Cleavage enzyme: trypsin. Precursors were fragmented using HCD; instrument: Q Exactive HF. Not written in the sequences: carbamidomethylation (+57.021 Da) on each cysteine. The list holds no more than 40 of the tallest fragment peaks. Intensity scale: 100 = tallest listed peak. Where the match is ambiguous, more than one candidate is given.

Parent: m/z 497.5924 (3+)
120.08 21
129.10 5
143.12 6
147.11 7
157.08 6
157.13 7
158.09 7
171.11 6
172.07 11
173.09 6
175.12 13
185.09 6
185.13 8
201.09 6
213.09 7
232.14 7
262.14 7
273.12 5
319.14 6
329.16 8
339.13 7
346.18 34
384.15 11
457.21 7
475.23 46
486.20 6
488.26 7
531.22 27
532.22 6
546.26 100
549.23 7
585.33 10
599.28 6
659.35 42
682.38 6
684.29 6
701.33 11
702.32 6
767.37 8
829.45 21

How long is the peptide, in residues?
Residues: 14.

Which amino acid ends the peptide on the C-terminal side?
Arginine (R)

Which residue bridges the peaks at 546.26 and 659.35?
Gap: 113.09 | Match: leucine or isoleucine (L/I) | Residue mass: 113.08

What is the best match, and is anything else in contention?
* ETGNFLGLLAENGR (firm, 99%)

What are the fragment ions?
m/z 120.08: Imm-F
m/z 143.12: internal LG-CO
m/z 157.13: internal LA-CO
m/z 158.09: y1-NH3
m/z 171.11: internal LG
m/z 172.07: internal GN
m/z 173.09: internal AE-CO
m/z 175.12: y1
m/z 185.13: internal LA
m/z 201.09: internal AE
m/z 213.09: b2-H2O
m/z 232.14: y2
m/z 273.12: internal TGN
m/z 319.14: internal GNF
m/z 329.16: y3-NH3
m/z 346.18: y3
m/z 384.15: b4-H2O
m/z 457.21: y4-H2O
m/z 475.23: y4
m/z 531.22: b5-H2O
m/z 546.26: y5
m/z 549.23: b5
m/z 659.35: y6
m/z 701.33: b7-H2O
m/z 829.45: y8

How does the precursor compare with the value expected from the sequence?
+1.9 ppm, based on a calculated m/z of 497.5914.

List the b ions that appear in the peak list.
b5.